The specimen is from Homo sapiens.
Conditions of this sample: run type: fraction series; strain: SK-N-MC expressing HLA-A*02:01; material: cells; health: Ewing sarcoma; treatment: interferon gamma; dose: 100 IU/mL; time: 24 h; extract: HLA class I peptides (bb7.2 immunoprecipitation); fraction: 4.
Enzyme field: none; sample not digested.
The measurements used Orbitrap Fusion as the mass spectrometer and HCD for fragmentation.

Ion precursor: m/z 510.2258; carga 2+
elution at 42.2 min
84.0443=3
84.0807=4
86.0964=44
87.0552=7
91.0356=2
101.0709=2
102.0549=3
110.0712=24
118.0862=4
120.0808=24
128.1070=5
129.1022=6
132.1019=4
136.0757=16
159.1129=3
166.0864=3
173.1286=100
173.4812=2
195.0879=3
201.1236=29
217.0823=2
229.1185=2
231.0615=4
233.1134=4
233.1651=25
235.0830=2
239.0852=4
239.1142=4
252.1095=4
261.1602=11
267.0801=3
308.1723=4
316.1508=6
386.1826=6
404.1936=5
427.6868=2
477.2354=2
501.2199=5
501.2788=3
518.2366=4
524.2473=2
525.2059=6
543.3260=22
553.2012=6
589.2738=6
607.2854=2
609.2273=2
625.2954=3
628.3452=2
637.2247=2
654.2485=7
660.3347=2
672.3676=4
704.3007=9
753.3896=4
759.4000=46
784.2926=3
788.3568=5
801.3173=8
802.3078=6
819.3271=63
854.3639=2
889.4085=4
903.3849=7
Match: SLDDANHTF
Match confidence: 0.99
Lower-ranked matches: none close
Modified residues: none; Theoretical neutral mass: 1018.4356 Da; Precursor mass error: +1.4 ppm; Matched intensity: 60%; Bonds covered: 6 of 8; Protein match: Protein tweety homolog 2 (TTYH2, Q9BSA4); Residues: 124-132; Protein's organism: Homo sapiens; Observed mass: 1018.437 Da; Order taken from the database: S1-L2, H7-T8
Assignments: 86.0964 is imm(L/I); 87.0552 is imm(N); 110.0712 is imm(H); 120.0808 is imm(F); 166.0864 is y1; 173.1286 is a2; 201.1236 is b2; 229.1185 is internal-LD; 231.0615 is internal-DD; 239.1142 is internal-HT; 252.1095 is internal-NH; 316.1508 is b3; 386.1826 is y3-H2O; 404.1936 is y3; 427.6868 is b8++; 501.2199 is prec-H2O++; 518.2366 is y4; 589.2738 is y5; 704.3007 is y6; 801.3173 is y7-H2O; 802.3078 is y7-NH3; 819.3271 is y7; 854.3639 is b8
Probably mixed in: FISEPARTV, 2+, precursor 510.28. Ions: 118.0862 is y1; 261.1602 is b2; 477.2354 is b4; 543.3260 is y5; 672.3676 is y6; 759.4000 is y7